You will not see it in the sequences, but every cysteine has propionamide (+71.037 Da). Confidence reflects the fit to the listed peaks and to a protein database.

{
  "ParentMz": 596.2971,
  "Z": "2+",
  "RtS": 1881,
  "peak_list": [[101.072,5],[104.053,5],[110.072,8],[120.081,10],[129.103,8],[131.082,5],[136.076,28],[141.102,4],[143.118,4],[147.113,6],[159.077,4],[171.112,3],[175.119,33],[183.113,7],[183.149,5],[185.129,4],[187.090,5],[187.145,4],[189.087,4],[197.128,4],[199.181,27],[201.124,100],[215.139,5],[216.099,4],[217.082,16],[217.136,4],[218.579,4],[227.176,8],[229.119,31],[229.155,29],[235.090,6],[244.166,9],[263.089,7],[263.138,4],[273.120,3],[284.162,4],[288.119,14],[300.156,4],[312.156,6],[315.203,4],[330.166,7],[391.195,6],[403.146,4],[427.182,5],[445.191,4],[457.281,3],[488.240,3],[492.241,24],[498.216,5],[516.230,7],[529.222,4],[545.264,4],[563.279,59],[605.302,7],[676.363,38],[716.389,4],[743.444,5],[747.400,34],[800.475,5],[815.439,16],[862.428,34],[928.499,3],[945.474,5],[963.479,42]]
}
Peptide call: DLTDALATTDR
ID confidence: 99%
Mods: none | Elemental formula: C48H82N14O21 | Calculated mass: 1190.5779 Da | Bonds covered: 8 of 10 | Order not fixed by the main ion series: D1-L2, T9-D10
Assigned peaks: {"175.119": "y1+", "391.195": "y3+", "492.241": "y4+", "563.279": "y5+", "676.363": "y6+", "747.400": "y7+", "862.428": "y8+", "963.479": "y9+", "229.119": "b2+", "330.166": "b3+", "445.191": "b4+", "516.230": "b5+", "273.120": "y2-NH3+", "545.264": "y5-H2O+", "312.156": "b3-H2O+", "427.182": "b4-H2O+", "498.216": "b5-H2O+", "201.124": "a2+", "185.129": "internal AL", "187.145": "internal LT-CO", "189.087": "internal TD-CO", "197.128": "internal LT-H2O", "215.139": "internal LT", "217.082": "internal TD", "288.119": "internal TDA", "300.156": "internal DAL"}

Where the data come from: Proteins were proteolysed with trypsin. Spectra from Q Exactive.